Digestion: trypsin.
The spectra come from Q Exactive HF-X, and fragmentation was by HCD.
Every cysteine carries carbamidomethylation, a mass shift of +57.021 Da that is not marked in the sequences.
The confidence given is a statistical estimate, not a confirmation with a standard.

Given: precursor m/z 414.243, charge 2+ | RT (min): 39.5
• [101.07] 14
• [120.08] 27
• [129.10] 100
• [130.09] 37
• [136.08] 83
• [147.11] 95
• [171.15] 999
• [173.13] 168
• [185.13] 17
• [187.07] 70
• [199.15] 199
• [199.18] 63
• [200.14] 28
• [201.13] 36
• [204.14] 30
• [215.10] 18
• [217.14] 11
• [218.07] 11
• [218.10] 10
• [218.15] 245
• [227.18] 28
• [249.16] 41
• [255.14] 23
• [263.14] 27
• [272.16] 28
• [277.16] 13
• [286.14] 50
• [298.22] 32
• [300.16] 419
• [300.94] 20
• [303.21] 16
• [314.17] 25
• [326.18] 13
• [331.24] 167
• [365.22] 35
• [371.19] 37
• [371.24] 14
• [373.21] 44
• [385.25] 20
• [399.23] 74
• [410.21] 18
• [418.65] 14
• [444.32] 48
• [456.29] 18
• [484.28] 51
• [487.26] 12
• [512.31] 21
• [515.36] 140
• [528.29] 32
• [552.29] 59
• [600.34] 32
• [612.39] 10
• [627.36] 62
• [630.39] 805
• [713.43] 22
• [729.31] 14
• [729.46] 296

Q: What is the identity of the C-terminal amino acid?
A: Residue: lysine (K).

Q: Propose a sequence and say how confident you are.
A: TVVYFAK
Certainty: 98%

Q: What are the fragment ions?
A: 120.08: Imm-F, 129.10: y1-H2O+, 130.09: y1-NH3+, 136.08: Imm-Y, 147.11: y1+, 173.13: a2+, 200.14: y2-H2O+, 201.13: b2+, 218.15: y2+, 365.22: y3+, 528.29: y4+, 627.36: y5+
Looks chimeric with: VVDALIAK/2 at m/z 414.77, with 199.15: b2+, 314.17: b3+, 331.24: y3+, 444.32: y4+, 515.36: y5+, 630.39: y6+, 729.46: y7+